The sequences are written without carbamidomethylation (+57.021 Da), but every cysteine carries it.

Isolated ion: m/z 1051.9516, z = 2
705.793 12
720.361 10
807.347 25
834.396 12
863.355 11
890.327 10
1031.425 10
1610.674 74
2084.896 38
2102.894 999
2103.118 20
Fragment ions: [(1610.674, "y13"), (863.355, "y14++ +D"), (2102.894, "parent")]
Sequences that fit:
* LTYDPFCEHLSYDDAEK (60%)
Observed mass: 2101.889 Da

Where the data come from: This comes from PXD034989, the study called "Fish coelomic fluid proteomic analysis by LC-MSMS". Protease: trypsin. The experiment used timsTOF Pro as its mass spectrometer.